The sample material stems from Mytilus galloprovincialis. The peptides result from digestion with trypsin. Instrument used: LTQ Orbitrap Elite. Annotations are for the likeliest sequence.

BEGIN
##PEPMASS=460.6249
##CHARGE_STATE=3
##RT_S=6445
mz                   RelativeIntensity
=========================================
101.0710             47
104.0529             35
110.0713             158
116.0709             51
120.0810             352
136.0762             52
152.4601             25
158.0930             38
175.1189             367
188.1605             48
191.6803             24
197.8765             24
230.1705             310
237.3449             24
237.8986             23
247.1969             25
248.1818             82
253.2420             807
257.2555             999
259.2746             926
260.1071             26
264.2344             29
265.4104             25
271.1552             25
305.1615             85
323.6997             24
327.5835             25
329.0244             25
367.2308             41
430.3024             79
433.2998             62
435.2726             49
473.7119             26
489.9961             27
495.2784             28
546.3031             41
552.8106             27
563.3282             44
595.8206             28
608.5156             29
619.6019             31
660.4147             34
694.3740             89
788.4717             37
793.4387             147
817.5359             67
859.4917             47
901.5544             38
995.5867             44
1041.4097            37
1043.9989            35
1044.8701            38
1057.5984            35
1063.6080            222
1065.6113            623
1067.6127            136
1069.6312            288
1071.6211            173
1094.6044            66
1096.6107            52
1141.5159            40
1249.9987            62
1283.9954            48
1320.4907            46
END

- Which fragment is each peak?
  175.1189 [y1], 120.0810 [imm F], 230.1705 [cleaved tag], 793.4387 [y6], 694.3740 [y5], 305.1615 [y2-NH3], 817.5359 [b3], 435.2726 [y3], 101.0710 [imm Q], 563.3282 [y4], 546.3031 [y4-NH3], 158.0930 [y1-NH3], 104.0529 [imm M]

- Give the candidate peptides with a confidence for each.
  (+229.16)-K(+229.16)VMQLFR - firm

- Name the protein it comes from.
  Large ribosomal subunit protein uL30 (MGAL_10B033177, A0A8B6E6I0), residues 115 to 121.

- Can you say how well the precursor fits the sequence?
  The m/z calculates to 460.6248, so the error is +0.3 ppm.

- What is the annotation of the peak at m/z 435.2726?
  It is y3 at m/z 435.2726: the last 3 residues (LFR), charge 1+.

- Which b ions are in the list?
  b3.